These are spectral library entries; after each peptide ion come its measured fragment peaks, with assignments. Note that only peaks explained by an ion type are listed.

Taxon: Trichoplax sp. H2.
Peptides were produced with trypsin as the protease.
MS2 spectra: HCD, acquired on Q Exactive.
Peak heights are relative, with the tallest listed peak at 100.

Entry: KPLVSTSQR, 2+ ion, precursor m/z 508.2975
> 84.0812 / 100 K-NH3 immonium
> 887.4924 / 33 y8
> 677.3569 / 32 y6
> 578.2883 / 30 y5
> 790.4397 / 22 y7
> 211.1437 / 20 b4-NH3²⁺
> 175.1187 / 19 y1
> 444.2500 / 19 y8²⁺
> 101.0712 / 15 Q immonium
> 226.1545 / 11 b2
> 321.2281 / 11 b3-H2O
> 101.1075 / 10 a1
> 86.0968 / 8 L/I immonium
> 84.0448 / 8 Q-NH3 immonium
> 491.2614 / 7 y4
> 310.2109 / 6 internal-PLV
> 339.2381 / 5 b3
> 438.3061 / 5 b4
> 209.1285 / 3 b2-NH3
> 72.0812 / 3 V immonium
> 390.2058 / 2 y3
> 112.0873 / 2 R-NH3 immonium
> 322.2120 / 2 b3-NH3
> 158.0919 / 1 y1-NH3
> 208.1447 / 1 b2-H2O
> 373.1838 / 1 y3-NH3
> 420.2946 / 1 b4-H2O
P(correct): 99%

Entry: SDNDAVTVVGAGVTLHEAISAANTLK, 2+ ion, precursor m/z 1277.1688
> 1652.8865 / 100 y17
> 1751.9475 / 64 y18
> 1524.8212 / 45 y15
> 1368.7357 / 40 y13
> 977.0450 / 36 y20²⁺ M+1
> 784.3468 / 35 b8-H2O
> 685.2758 / 34 b7-H2O
> 704.3907 / 32 y7
> 1268.6665 / 28 p-NH3²⁺
> 785.3401 / 24 b8-NH3
> 1952.0903 / 23 y20
> 602.2377 / 23 b6
> 1154.6105 / 23 y11
> 1595.8750 / 23 y16
> 475.2842 / 22 y4
> 976.5421 / 22 y20²⁺
> 503.1727 / 21 b5
> 432.1340 / 21 b4
> 901.4177 / 19 b9
> 585.2108 / 12 b6-NH3
> 617.3565 / 11 y6
> 888.5144 / 11 y9
> 884.3953 / 10 b9-NH3
> 926.0227 / 10 y19²⁺
> 802.3580 / 10 b8
> 486.1474 / 9 b5-NH3
> 1267.6885 / 9 y12
> 686.2662 / 9 b7-NH3
> 546.3221 / 8 y5
> 230.0762 / 7 internal-DN
> 400.1803 / 7 internal-NDAV
> 414.1264 / 6 b4-H2O
> 361.2390 / 6 y3
P(correct): 90%

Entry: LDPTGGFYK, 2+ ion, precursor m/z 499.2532
> 70.0658 / 100 P immonium
> 86.0969 / 95 L/I immonium
> 385.1968 / 51 y7²⁺
> 201.1231 / 33 a2
> 672.3339 / 28 y6
> 769.3875 / 25 y7
> 571.2857 / 25 y5
> 229.1178 / 22 b2
> 171.1123 / 20 internal-PT-CO
> 129.1022 / 16 y1-H2O
> 147.1125 / 14 y1
> 120.0809 / 14 F immonium
> 136.0755 / 12 Y immonium
> 84.0813 / 11 K-NH3 immonium
> 199.1074 / 10 internal-PT
> 130.0862 / 10 y1-NH3
> 310.1756 / 8 y2
> 74.0607 / 5 T immonium
> 262.1176 / 5 internal-GGF
> 460.2187 / 4 internal-PTGGF
> 185.0924 / 3 internal-DP-CO
> 654.3262 / 2 y6-H2O
> 313.1504 / 2 internal-PTGG
> 88.0394 / 2 D immonium
> 213.0862 / 1 internal-DP
P(correct): 99%

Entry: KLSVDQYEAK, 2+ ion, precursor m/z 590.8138
> 129.1022 / 100 y1-H2O
> 84.0813 / 64 K-NH3 immonium
> 136.0755 / 56 Y immonium
> 147.1124 / 20 y1
> 939.4387 / 16 y8
> 218.1496 / 14 y2
> 130.0862 / 10 y1-NH3
> 86.0968 / 7 L/I immonium
> 242.1851 / 7 b2
> 84.0451 / 6 E-H2O immonium
> 101.1076 / 5 a1
> 1052.5238 / 5 y9
> 510.2560 / 2 y4
> 852.4148 / 2 y7
> 638.3147 / 2 y5
> 200.1392 / 2 y2-H2O
> 753.3438 / 2 y6
> 102.0554 / 2 E immonium
> 101.0715 / 2 Q immonium
> 329.1805 / 2 y3-H2O
> 224.1765 / 2 b2-H2O
> 347.1933 / 2 y3
P(correct): 99%

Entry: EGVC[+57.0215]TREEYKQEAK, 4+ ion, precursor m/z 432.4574
> 129.1024 / 100 y1-H2O
> 136.0757 / 42 Y immonium
> 481.2305 / 40 y11³⁺
> 130.0862 / 34 y1-NH3
> 218.1500 / 33 y2
> 147.1131 / 28 y1
> 427.8865 / 20 y10³⁺
> 133.0432 / 18 C(cam) immonium
> 721.3361 / 15 y11²⁺
> 383.7089 / 15 y6²⁺
> 169.0604 / 13 b2-H2O
> 458.2232 / 10 y4-NH3
> 641.3212 / 10 y10²⁺
> 200.1396 / 10 y2-H2O
> 258.1078 / 5 internal-QE
> 475.2542 / 4 y4
> 439.2209 / 4 y7-H2O²⁺
> 415.1924 / 4 internal-REE
> 229.1236 / 4 y4-H2O²⁺
> 457.2424 / 4 y4-H2O
> 329.1820 / 4 y3-H2O
> 157.0965 / 4 internal-GV
> 603.3450 / 4 y5
> 268.1294 / 4 b3-H2O
> 418.1896 / 3 b10³⁺
> 514.5880 / 3 y12³⁺ M+1
> 329.1447 / 3 internal-QEA
> 240.0968 / 3 internal-QE-H2O
> 292.1668 / 3 internal-YK
> 347.1907 / 3 y3
> 712.8337 / 3 y11-NH3²⁺
> 547.2255 / 3 b5
> 533.2572 / 2 y13³⁺
> 514.2490 / 2 y12³⁺
> 516.2385 / 2 internal-TREE
P(correct): 99%